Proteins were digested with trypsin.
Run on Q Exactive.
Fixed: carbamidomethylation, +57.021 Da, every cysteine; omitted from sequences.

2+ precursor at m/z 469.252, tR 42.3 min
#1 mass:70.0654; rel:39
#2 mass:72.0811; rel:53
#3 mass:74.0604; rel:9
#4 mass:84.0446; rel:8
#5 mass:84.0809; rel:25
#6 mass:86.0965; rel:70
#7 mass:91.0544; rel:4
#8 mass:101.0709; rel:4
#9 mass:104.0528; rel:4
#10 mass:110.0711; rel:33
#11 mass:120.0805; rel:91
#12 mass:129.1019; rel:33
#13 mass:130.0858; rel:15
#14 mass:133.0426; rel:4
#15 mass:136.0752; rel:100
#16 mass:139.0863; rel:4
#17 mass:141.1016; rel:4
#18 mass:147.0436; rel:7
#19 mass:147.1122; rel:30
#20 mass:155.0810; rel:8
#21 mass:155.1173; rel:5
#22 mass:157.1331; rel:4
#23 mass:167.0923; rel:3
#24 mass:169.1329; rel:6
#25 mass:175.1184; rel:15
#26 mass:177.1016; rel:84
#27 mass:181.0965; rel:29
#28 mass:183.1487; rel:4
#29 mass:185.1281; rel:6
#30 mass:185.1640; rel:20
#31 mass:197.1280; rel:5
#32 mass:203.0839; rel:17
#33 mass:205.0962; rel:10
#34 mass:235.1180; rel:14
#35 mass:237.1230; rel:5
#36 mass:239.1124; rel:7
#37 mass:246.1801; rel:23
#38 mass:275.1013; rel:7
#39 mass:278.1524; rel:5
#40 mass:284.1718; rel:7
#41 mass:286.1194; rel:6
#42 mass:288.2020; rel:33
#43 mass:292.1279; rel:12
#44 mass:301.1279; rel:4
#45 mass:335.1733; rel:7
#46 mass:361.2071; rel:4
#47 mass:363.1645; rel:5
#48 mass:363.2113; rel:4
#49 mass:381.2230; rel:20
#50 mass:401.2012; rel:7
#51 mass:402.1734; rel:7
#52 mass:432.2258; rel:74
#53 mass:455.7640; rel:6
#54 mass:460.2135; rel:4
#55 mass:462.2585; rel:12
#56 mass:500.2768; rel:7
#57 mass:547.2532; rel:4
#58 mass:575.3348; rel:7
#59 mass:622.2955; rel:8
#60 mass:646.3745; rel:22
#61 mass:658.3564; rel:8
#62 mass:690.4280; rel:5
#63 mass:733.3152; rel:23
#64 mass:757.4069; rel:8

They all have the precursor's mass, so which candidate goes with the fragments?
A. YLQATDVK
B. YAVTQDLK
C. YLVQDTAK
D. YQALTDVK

Answer: D
A count of matched b and y ions gives 4 for A, 1 for B, 1 for C and 8 for D.

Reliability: almost certain, 99%
Ion assignments:
147.1122: y(1)
246.1801: y(2)
361.2071: y(3)
462.2585: y(4)
575.3348: y(5)
646.3745: y(6)
292.1279: b(2)
363.1645: b(3)
129.1019: y(1)-H2O
130.0858: y(1)-NH3
757.4069: y(7)-NH3
275.1013: b(2)-NH3
335.1733: a(3)
401.2012: internal-ALTD
72.0811: immonium V
74.0604: immonium T
84.0446: immonium Q-NH3
84.0809: immonium K-NH3
86.0965: immonium L/I
101.0709: immonium Q
136.0752: immonium Y